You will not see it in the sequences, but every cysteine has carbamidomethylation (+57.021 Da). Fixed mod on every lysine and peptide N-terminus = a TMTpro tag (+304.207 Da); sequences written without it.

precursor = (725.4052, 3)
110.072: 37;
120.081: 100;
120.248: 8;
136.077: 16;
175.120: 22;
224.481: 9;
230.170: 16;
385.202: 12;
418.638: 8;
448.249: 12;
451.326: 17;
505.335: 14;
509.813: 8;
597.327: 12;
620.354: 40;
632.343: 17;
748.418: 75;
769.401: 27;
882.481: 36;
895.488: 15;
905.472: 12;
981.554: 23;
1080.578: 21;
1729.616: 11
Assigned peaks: 175.120 -> y1, 632.343 -> y5, 769.401 -> y6, 385.202 -> y6²⁺, 882.481 -> y7, 981.554 -> y8, 505.335 -> b2, 620.354 -> b3, 748.418 -> b4, 895.488 -> b5, 1080.578 -> b7, 110.072 -> Imm-H, 120.081 -> Imm-F
Call: SIDQFANLVLHQTVER
Match confidence: 0.99
Could also be: none
Monoisotopic mass: 2173.1816 Da
Precursor error: +5.6 ppm
Explained intensity: 77%
Bonds covered: 10 of 15
Organism: Mus musculus
Residues the ladder does not order: S1-I2, A6-N7, Q12-E15

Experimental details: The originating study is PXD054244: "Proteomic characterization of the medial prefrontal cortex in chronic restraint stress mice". The origin of the sample is Mus musculus. Sample details: material: medial prefrontal cortex. Protein cleavage by trypsin. Instrument of acquisition: Orbitrap Fusion Lumos.